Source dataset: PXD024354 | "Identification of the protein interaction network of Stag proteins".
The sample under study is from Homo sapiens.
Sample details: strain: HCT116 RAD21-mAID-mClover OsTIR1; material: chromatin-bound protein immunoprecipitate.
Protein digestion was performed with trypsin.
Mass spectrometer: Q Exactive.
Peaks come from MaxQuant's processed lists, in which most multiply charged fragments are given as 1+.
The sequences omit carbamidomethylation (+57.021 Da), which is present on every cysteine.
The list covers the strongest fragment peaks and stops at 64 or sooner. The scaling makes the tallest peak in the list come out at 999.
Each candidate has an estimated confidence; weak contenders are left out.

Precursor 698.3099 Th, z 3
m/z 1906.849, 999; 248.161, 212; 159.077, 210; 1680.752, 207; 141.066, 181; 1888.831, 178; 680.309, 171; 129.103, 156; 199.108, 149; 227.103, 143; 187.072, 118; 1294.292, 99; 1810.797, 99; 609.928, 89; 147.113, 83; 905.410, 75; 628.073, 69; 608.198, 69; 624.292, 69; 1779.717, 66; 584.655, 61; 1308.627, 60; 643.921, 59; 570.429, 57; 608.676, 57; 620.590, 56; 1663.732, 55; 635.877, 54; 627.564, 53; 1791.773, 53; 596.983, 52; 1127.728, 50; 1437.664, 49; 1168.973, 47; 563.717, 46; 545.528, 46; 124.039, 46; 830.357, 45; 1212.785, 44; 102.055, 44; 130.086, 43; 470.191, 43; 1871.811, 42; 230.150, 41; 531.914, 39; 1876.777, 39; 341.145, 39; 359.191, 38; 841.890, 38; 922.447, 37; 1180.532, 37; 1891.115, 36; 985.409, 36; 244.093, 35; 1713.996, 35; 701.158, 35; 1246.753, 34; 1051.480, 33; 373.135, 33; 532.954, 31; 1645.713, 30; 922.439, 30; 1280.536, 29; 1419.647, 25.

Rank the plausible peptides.
GEPENEEKEENKSSEETK (almost certain)

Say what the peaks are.
imm(E) (102.055), y1-H2O (129.103), y1-NH3 (130.086), y1 (147.113), a2 (159.077), b2 (187.072), EP-CO internal (199.108), EP internal (227.103), y2-H2O (230.150), EN internal (244.093), y2 (248.161), PEN internal (341.145), y3-H2O (359.191), ENE internal (373.135), EPEN internal (470.191), y6 (680.309), y15++ (905.410), y8 (922.447), y9 (1051.480), y10 (1180.532), y11 (1308.627), y12-H2O (1419.647), y12 (1437.664), y14-NH3 (1663.732), y14 (1680.752), y15-H2O (1791.773), y16-H2O (1888.831), y16 (1906.849)

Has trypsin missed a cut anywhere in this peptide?
2 missed: after K8 and K12.